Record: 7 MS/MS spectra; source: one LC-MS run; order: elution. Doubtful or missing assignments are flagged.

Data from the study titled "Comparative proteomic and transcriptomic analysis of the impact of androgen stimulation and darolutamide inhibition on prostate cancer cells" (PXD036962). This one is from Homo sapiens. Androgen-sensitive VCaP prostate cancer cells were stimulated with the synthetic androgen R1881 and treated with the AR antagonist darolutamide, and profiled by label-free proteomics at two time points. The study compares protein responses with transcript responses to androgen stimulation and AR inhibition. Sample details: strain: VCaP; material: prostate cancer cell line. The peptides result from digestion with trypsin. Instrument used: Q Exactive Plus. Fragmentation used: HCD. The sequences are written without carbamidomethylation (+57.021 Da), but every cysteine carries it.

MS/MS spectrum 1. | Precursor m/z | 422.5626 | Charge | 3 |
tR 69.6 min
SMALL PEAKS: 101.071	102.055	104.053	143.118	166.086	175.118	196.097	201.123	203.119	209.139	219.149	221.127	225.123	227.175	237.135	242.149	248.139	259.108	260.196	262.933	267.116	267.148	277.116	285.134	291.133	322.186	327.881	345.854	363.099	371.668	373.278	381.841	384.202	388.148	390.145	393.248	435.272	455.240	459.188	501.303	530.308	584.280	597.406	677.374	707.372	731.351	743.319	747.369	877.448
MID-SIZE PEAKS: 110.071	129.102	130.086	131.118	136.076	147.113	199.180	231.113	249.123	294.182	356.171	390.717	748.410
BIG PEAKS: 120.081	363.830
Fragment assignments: 101.071 = imm. Q, 102.055 = imm. E, 110.071 = imm. H, 120.081 = imm. F, 129.102 = y1-H2O, 130.086 = y1-NH3, 147.113 = y1, 225.123 = b2-NH3, 242.149 = b2, 294.182 = y2, 356.171 = internal AFH, 384.202 = internal FHV, 393.248 = y3, 455.240 = internal AFHV, 530.308 = y4, 677.374 = y5, 748.410 = y6, 877.448 = y7
Rank 1: IQFEAFHVFK, probability 0.99

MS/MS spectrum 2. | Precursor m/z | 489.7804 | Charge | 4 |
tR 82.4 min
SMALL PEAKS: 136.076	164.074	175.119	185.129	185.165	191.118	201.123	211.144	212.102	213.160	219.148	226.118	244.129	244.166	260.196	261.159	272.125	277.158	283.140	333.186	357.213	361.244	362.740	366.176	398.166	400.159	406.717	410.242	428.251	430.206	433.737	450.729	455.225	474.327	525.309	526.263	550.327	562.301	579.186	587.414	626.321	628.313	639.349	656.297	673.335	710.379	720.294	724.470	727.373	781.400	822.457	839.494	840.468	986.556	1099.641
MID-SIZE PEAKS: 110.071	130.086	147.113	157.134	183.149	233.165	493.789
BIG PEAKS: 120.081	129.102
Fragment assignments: 110.071 = imm. H, 120.081 = imm. F, 129.102 = y1-H2O, 130.086 = y1-NH3, 147.113 = y1, 157.134 = a2, 185.129 = b2, 212.102 = internal PN, 233.165 = internal FL-CO, 244.129 = internal KD, 260.196 = y2, 261.159 = internal FL, 283.140 = internal PNA, 357.213 = internal LKD, 361.244 = y3, 362.740 = y6(2+), 366.176 = internal DHL, 398.166 = internal DPNA, 400.159 = internal FDH, 410.242 = b4-H2O, 428.251 = b4, 430.206 = internal PNAF, 455.225 = internal KDPN, 474.327 = y4, 493.789 = y8(2+), 525.309 = b5, 550.327 = y9(2+), 587.414 = y5, 639.349 = b6, 710.379 = b7, 724.470 = y6, 822.457 = y14(2+), 839.494 = y7, 986.556 = y8, 1099.641 = y9
Rank 1: ALKDPNAFLFDHLLTLK, probability 0.99

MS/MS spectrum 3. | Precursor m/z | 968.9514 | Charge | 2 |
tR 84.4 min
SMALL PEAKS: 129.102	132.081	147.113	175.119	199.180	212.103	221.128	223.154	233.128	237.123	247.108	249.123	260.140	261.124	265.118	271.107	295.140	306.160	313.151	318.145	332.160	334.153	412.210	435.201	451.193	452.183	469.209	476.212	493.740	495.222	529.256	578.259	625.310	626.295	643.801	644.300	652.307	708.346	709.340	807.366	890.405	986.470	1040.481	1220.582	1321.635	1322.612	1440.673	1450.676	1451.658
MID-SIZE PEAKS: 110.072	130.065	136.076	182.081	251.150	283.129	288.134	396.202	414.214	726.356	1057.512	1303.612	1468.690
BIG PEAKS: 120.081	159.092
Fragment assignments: 110.072 = imm. H, 120.081 = imm. F, 136.076 = imm. Y, 159.092 = imm. W, 182.081 = y1, 212.103 = internal PN, 221.128 = internal TF-CO, 223.154 = a2, 233.128 = internal YP-CO, 249.123 = internal TF, 251.150 = b2, 260.140 = internal WT-CO, 261.124 = internal YP, 265.118 = y2-H2O, 283.129 = y2, 288.134 = internal WT, 295.140 = internal PNT-H2O, 306.160 = internal FW-CO, 313.151 = internal PNT, 332.160 = internal PYA, 334.153 = internal FW, 396.202 = b3-H2O, 412.210 = b7(2+), 414.214 = b3, 435.201 = internal TFW, 451.193 = y3-H2O, 469.209 = y3, 476.212 = internal YPNT, 493.740 = b8(2+), 495.222 = internal PYAY, 529.256 = b9(2+), 625.310 = b5, 644.300 = internal PNTPYA, 652.307 = b11-H2O(2+), 708.346 = b6-H2O, 726.356 = b6, 986.470 = b8, 1040.481 = b9-NH3, 1057.512 = b9, 1220.582 = b10, 1303.612 = b11-H2O, 1450.676 = b12-H2O, 1451.658 = b12-NH3, 1468.690 = b12
Rank 1: HLYPNTPYAYTFWTY, probability 0.99

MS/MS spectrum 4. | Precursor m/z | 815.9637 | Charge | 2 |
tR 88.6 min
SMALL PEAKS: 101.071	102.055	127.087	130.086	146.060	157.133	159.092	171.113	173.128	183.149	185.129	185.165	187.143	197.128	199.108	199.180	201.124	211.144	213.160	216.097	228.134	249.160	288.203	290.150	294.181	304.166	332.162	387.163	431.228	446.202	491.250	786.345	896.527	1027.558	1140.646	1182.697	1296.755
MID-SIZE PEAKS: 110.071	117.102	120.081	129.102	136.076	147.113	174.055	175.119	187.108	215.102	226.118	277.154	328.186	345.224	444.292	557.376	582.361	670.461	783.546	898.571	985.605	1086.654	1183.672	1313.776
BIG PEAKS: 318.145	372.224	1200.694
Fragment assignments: 159.092 = imm. W, 171.113 = internal GL, 175.119 = y1, 185.165 = internal LV-CO, 213.160 = internal LV, 216.097 = internal NT, 228.134 = internal IN, 288.203 = y2, 290.150 = a2, 304.166 = internal W[+31.9898]I-CO, 318.145 = b2, 332.162 = internal W[+31.9898]I, 345.224 = y3, 431.228 = b3, 444.292 = y4, 446.202 = internal W[+31.9898]IN, 557.376 = y5, 670.461 = y6, 783.546 = y7, 898.571 = y8, 985.605 = y9, 1086.654 = y10, 1183.672 = y11-NH3, 1200.694 = y11, 1296.755 = y12-NH3, 1313.776 = y12
Rank 1: VW[+31.9898]INTSDIILVGLR, probability 0.90

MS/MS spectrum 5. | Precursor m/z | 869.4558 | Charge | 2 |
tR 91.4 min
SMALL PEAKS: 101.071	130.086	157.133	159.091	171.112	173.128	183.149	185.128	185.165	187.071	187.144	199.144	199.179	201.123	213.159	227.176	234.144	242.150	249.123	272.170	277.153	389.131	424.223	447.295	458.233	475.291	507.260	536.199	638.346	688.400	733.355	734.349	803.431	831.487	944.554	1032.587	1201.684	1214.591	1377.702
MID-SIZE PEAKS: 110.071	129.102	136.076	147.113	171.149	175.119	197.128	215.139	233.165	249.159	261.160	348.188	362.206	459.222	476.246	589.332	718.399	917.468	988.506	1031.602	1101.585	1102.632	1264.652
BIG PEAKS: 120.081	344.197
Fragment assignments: 120.081 = imm. F, 175.119 = y1, 187.071 = b2, 389.131 = b4, 536.199 = b5, 718.399 = y6, 831.487 = y7, 944.554 = y8, 1031.602 = y9, 1102.632 = y10
Rank 1: DASDFVASLLPFGNKR with an M+1 precursor, probability 0.99

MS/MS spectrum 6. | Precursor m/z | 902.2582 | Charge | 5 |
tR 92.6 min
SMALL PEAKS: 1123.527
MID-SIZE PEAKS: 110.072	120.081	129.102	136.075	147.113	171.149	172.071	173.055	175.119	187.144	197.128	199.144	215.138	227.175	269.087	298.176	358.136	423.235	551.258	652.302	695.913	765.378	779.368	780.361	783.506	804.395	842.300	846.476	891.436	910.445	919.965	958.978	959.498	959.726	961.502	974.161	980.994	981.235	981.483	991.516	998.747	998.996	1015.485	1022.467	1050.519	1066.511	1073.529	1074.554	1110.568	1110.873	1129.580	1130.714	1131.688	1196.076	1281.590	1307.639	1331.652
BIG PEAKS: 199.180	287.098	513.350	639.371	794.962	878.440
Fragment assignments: 110.072 = imm. H, 120.081 = imm. F, 129.102 = y1-H2O, 147.113 = y1, 187.144 = y3(2+), 551.258 = b5, 779.368 = b7, 846.476 = y7, 878.440 = b8, 961.502 = y8, 991.516 = b9, 1073.529 = b29(3+)
Rank 1: LGEHNIDVLEGNEQFINAAKIITH[+15.9949]P[+15.9949]NFNGNTLDNDIMLIK, probability 0.25; else LGEHNIDVLEGNEQFINAAKIITH[+15.9949]PNFNGNTLDNDIM[+15.9949]LIK, probability 0.05; else something unlisted, probability 0.70
Too few site-determining ions to place the modification firmly.

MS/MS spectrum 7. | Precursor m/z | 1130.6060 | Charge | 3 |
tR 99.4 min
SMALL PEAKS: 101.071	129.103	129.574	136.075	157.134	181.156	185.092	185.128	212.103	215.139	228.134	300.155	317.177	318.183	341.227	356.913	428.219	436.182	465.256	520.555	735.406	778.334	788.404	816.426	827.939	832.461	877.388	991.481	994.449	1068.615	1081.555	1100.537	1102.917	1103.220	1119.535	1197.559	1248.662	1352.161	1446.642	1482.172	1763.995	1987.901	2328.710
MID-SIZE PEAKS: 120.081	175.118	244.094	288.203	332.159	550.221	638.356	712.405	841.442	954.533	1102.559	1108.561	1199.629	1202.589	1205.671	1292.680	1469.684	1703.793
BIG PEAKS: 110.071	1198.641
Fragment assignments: 101.071 = imm. Q, 120.081 = imm. F, 157.134 = a2, 175.118 = y1, 185.128 = b2, 288.203 = y2, 341.227 = b3, 465.256 = b9(2+), 638.356 = b6, 735.406 = b7, 827.939 = b16-H2O(2+), 832.461 = b8, 1198.641 = y11, 1292.680 = b24-NH3(2+)
Rank 1: ALRPEAPPPPPPAFSFQEFLPSLNSSPLDIR with an M+2 precursor, probability 0.70; else ALRPEAPPPPPPAFSFQEFLPSLN[+0.9840]SSPLDIR with an M+1 precursor, probability 0.20
A deamidated peptide is hard to tell from a heavier isotope of the unmodified one.